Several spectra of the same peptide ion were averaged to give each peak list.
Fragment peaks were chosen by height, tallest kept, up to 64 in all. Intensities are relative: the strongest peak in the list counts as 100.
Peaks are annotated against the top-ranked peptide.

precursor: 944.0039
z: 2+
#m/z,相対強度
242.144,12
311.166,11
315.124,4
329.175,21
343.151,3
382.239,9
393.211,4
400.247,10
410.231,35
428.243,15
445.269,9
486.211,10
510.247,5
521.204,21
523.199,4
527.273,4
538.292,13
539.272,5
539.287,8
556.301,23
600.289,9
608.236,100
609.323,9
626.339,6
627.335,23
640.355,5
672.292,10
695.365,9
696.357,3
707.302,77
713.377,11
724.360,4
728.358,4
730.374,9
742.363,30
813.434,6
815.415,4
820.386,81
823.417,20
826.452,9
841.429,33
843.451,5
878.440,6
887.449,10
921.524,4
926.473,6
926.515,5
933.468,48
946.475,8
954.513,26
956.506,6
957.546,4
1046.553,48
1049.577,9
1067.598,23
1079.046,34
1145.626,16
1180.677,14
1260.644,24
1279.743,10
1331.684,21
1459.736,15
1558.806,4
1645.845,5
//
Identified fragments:
y4: 521.204
y5: 608.236
y6: 707.302
y7: 820.386
y8: 933.468
y9: 1046.553
y10: 1145.626
y11: 1260.644
y12: 1331.684
y13: 1459.736
y13++: 730.374
y14: 1558.806
y15: 1645.845
y15++: 823.417
y16++: 887.449
b2: 242.144
b3: 329.175
b4: 428.243
b5: 556.301
b6: 627.335
b7: 742.363
b8: 841.429
b9: 954.513
b10: 1067.598
b11: 1180.677
b12: 1279.743
y16-H2O++: 878.440
b3-H2O: 311.166
b4-H2O: 410.231
b5-H2O: 538.292
b5-NH3: 539.272
b6-H2O: 609.323
b7-H2O: 724.360
b10-H2O: 1049.577
a4: 400.247
a8: 813.434
a9: 926.515
QAD internal: 315.124
b5-H2O iso1: 539.287
Plausible peptides:
* LQSVQADVLLLVSC[Carbamidomethyl]ADR | 99%
Mods: carbamidomethylation on C14 | Residues the ladder does not order: C14-R17

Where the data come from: The sample was sourced from Zea mays. Frag. method: CID.